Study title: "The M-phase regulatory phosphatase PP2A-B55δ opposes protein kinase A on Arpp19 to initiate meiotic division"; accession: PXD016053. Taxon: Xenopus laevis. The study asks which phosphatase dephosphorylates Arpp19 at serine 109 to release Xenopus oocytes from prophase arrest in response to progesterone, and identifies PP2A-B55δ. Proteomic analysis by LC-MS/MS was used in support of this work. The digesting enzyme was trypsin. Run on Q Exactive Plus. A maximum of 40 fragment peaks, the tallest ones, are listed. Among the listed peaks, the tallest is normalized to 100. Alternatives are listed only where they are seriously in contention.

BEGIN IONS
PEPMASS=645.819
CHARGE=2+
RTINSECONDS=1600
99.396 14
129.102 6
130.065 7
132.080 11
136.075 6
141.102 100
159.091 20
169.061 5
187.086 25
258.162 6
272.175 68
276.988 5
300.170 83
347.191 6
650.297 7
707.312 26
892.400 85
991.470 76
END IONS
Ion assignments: y3 +AEK (347.191); y6 +STD (650.297); y7 +G (707.312); y9 +GQ (892.400); y10 +V (991.470); b2 +LW (300.170); y1-18 (129.102); a2 (272.175); Imm-W (159.091)
Peptide: LWVGQGSTDAEK
Confidence in the match: strong
Elemental formula: C56H87N15O20 | Matched intensity: 68% | Measured neutral mass: 1289.623 Da | Peptide ends: one end was not made by the enzyme | Residues whose order the peaks leave open: L1-W2, G4-Q5, S7-D9, A10-K12